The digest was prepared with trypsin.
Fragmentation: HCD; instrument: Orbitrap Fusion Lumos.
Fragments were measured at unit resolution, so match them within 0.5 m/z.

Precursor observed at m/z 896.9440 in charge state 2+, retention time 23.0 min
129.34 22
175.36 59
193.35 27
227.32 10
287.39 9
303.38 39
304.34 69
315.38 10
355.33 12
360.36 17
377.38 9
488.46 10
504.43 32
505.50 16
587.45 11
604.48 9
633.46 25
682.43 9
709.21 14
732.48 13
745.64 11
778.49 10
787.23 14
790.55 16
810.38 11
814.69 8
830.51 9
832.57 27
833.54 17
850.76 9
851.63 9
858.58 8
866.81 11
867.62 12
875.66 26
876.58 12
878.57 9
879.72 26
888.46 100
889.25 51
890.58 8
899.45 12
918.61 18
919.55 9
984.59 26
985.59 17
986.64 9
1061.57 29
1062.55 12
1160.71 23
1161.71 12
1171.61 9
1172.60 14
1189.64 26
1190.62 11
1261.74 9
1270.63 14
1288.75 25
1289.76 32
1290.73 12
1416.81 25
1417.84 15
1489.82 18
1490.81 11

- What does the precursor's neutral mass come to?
  Evaluating 2 × (m/z − 1.00728) gives 1791.873 Da.

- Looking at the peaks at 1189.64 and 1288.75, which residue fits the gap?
  Delta = 99.11; match: valine (V) (residue mass 99.07).

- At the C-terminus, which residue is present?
  R (arginine).

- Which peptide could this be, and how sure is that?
  [+57.0215]-YRKVQGELEEAEER, 0.85

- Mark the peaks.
  - y1, 175.36
- a1, 193.35
- y2, 304.34
- b2-NH3, 360.36
- b2, 377.38
- b3-NH3, 488.46
- y4, 504.43
- b4-NH3, 587.45
- b4, 604.48
- y5, 633.46
- y12(2+), 709.21
- b5, 732.48
- b12(2+), 745.64
- y13(2+), 787.23
- y7, 875.66
- y7 M+1, 876.58
- a7, 890.58
- b7, 918.61
- b7 M+1, 919.55
- y9, 1061.57
- y9 M+1, 1062.55
- b9, 1160.71
- b9 M+1, 1161.71
- y10-H2O, 1171.61
- y10-NH3, 1172.60
- y10, 1189.64
- y10 M+1, 1190.62
- a10, 1261.74
- y11, 1288.75
- b10, 1289.76
- b10 M+1, 1290.73
- y12, 1416.81
- y12 M+1, 1417.84
- b12, 1489.82
- b12 M+1, 1490.81

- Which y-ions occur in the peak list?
  y1, y2, y4, y5, y7, y9, y10, y11, y12 and y13.

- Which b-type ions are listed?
  b2, b4, b5, b7, b9, b10 and b12.

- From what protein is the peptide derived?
  Myosin heavy chain (A0A913XA98), residues 1882 to 1895; number of other genes with the same peptide: 1.